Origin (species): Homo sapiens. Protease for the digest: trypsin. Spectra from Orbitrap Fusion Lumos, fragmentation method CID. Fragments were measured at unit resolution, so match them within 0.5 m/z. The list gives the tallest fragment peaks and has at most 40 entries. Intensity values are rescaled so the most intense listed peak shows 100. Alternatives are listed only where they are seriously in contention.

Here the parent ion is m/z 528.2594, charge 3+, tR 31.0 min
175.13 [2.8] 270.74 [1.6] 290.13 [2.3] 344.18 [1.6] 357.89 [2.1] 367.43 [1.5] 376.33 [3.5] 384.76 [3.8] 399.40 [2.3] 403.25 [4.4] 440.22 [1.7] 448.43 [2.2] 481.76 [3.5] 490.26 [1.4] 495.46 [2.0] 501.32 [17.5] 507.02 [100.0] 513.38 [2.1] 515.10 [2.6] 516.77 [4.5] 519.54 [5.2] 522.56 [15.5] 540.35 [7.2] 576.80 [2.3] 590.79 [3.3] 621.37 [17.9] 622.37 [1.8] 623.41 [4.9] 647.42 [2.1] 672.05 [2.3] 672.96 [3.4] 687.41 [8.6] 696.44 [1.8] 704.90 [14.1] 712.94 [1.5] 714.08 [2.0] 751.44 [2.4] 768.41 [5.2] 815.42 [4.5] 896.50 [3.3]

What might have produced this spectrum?
(tmt)-YNNFQM(ox)HLDR
Estimated probability: 99%

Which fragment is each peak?
y1	175.13
y2	290.13
y3	403.25
y4	540.35
y5	687.41
y6	815.42
y7^2	481.76
b3	621.37
b4	768.41
b5	896.50
b7^2	590.79
b8^2	647.42
b9^2	704.90
b4-17	751.44
b6-18^2	513.38
b3 13C	622.37

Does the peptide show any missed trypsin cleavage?
The peptide contains none.

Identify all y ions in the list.
y1, y2, y3, y4, y5, y6 and y7.

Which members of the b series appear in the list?
b3, b4, b5, b7, b8 and b9.

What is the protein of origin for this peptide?
Protein transport protein Sec24D (SEC24D, O94855), residues 661 to 670.